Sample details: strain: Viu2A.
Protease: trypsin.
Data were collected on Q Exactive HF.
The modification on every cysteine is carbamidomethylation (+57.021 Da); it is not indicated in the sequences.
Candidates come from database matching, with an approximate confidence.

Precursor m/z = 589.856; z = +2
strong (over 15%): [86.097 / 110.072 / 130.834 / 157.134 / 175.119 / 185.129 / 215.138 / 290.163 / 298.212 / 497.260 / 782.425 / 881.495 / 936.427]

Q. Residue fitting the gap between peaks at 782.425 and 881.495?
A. Gap of 99.070 observed, consistent with residue mass 99.068 for valine (V).

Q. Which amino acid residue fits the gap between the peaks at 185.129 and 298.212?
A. Here the gap is 113.083, a match for leucine or isoleucine (L/I) with its residue mass of 113.084.

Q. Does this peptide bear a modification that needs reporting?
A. The answer is no.

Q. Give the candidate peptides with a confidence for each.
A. AILVTAIHNAR
Probability correct: 99%

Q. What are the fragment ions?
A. y1 at 175.119 | y4 at 497.260 | y7 at 782.425 | y8 at 881.495 | b2 at 185.129 | b3 at 298.212 | a2 at 157.134 | immonium L/I at 86.097 | immonium H at 110.072